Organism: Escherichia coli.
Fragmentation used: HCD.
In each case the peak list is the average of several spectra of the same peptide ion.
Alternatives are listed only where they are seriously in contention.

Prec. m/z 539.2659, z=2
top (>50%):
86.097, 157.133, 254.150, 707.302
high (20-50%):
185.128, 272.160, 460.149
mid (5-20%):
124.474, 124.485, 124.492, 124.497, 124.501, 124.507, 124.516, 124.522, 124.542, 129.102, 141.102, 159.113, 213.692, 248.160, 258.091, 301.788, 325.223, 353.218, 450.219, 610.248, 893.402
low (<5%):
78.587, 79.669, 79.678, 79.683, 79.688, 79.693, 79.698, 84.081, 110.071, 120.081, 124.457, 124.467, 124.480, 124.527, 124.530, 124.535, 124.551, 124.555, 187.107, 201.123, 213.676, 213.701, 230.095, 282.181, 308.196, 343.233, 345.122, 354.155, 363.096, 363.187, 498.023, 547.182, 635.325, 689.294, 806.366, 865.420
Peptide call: ALSVPC(cam)SDSK(me) [0.60]; alternatively ALSVPC(cam)SD(me)SK [0.40]
Species: Escherichia coli
Fragment annotation (best match): y6 707.30; a2 157.13; immonium L/I 86.10; b3-H2O 254.15; b2 185.13; b3 272.16; internal-PC(cam)SD 460.15; y2 248.16; internal-SV-CO 159.11; y8 893.40; y4 450.22; b4-H2O 353.22; internal-PC(cam) 258.09; y5 610.25; y6-H2O 689.29; internal-PC(cam)SDS 547.18; y7 806.37; internal-PC(cam)-CO 230.10; internal-SV 187.11; y3 363.19; y6++ 354.16; internal-LS 201.12; internal-PC(cam)S 345.12; internal-C(cam)SD 363.10